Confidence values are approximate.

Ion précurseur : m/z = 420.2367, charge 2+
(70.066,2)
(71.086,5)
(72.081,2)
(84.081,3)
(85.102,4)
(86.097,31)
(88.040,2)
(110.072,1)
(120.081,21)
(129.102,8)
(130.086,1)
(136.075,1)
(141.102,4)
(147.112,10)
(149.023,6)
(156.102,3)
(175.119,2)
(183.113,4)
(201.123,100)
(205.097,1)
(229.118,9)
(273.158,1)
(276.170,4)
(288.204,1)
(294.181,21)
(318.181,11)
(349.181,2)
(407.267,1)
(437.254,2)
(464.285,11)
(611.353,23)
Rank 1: DIFGIFK
Confidence: 0.99
Modifications: none | Error: -0.1 ppm | Intensity explained: 87% | Cleavages seen: 5 of 6 | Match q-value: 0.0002 | Protein: Adenine phosphoribosyltransferase (100118164, A0A7M7HAH9) | Protein positions: 29-35 | Organism: Nasonia vitripennis | Neutral mass: 838.459 Da | Order not fixed by the main ion series: D1-I2
Peak annotations: a2 at 201.12 | imm(L/I) at 86.10 | y5 at 611.35 | y2 at 294.18 | imm(F) at 120.08 | int IFG at 318.18 | y4 at 464.29 | y1 at 147.11 | b2 at 229.12 | y1-H2O at 129.10 | y2-H2O at 276.17 | imm(K-NH3) at 84.08 | a1 at 88.04 | y1-NH3 at 130.09 | int FG at 205.10 | y3 at 407.27

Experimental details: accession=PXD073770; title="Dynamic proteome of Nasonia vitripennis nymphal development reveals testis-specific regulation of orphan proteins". Organism(s): Nasonia vitripennis. Proteolytic enzyme: trypsin. Acquisition instrument: Q Exactive HF.